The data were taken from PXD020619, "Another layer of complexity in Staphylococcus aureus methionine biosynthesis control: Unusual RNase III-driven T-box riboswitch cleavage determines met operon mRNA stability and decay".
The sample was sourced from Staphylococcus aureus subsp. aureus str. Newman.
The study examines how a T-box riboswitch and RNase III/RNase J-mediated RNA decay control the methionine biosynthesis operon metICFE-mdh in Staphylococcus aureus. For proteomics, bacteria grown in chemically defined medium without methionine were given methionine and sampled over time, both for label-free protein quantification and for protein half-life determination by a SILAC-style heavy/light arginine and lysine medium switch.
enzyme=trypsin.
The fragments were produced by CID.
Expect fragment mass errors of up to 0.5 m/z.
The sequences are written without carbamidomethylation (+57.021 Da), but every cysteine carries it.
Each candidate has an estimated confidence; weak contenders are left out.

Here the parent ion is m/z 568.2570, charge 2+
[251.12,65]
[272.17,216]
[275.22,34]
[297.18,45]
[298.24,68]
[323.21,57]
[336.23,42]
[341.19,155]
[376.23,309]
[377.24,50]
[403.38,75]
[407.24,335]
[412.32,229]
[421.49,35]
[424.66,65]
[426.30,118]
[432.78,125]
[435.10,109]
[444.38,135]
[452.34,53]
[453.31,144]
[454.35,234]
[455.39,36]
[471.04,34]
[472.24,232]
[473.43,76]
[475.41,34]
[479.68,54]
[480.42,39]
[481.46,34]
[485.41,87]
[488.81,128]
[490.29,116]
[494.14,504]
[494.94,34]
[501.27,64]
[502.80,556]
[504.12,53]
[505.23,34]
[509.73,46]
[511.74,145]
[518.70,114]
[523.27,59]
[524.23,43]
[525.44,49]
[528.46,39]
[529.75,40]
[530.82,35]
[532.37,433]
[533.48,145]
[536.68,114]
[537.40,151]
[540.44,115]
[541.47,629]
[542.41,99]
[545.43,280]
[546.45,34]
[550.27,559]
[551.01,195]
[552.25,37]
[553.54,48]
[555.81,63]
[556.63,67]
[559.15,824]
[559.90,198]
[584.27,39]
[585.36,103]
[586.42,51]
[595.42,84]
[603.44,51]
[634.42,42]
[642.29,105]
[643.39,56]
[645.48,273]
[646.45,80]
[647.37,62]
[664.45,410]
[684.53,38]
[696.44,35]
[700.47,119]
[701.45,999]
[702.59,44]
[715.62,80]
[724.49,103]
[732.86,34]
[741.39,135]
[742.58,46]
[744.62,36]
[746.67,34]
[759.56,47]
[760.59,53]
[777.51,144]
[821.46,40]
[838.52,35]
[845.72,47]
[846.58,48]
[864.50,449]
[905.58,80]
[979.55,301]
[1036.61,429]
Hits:
* VGDYCENR[Label:13C(6)15N(4)]I, probability 99%
Molecular formula: C40[13C]6H72N10[15N]4O17S; Mass error: -0.8 ppm; Bonds covered: 8 of 8; Organism: Staphylococcus aureus
Interpreted peaks: 701.45 (y_5); 559.15 (parent-H2O++); 541.47 (y_4); 502.80 (b_8++); 864.50 (y_6); 1036.61 (y_8); 979.55 (y_7); 412.32 (y_3); 272.17 (b_3); 432.78 (y_6++); 490.29 (y_7++); 724.49 (b_6); 542.41 (y_4 isotope); 595.42 (b_5); 298.24 (y_2); 846.58 (y_6-H2O); 702.59 (y_5 isotope); 821.46 (b_7-NH3); 838.52 (b_7)